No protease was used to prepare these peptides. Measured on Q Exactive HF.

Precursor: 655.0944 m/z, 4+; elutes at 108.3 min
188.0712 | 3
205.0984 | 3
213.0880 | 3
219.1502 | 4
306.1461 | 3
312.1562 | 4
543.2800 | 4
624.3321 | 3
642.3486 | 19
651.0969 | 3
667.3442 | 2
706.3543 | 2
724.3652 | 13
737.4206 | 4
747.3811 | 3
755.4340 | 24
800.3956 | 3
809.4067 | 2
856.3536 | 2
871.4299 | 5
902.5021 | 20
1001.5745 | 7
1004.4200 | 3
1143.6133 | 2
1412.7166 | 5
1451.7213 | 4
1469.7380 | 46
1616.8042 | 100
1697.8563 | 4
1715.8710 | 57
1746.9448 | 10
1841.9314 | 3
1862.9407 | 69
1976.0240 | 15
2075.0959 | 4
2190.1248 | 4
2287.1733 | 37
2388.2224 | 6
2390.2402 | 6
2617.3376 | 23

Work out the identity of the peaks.
mz,ion
205.0984,y2-H2O+
213.0880,internal-PD
306.1461,y3-H2O+
312.1562,internal-PDV
543.2800,b5+
624.3321,b6-H2O+
642.3486,b6+
667.3442,y7+
706.3543,y8-H2O+
724.3652,y8+
737.4206,b7-H2O+
755.4340,b7+
800.3956,y15-NH3++
871.4299,y9+
902.5021,b8+
1001.5745,b9+
1412.7166,y13+
1451.7213,y14-H2O+
1469.7380,y14+
1616.8042,y15+
1697.8563,y16-H2O+
1715.8710,y16+
1746.9448,b15+
1862.9407,y17+
1976.0240,y18+
2075.0959,y19+
2190.1248,y20+
2287.1733,y21+
2388.2224,y22+

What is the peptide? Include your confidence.
KTTPDVIFVFGFRTHFGGGKTTGF [confident]

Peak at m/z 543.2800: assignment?
That's b5+ at m/z 543.2800, in other words the first 5 residues (KTTPD), charge 1+.

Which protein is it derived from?
Small ribosomal subunit protein eS24 (RPS24, P62847), residues 49 to 72.

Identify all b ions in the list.
b5, b6, b7, b8, b9 and b15.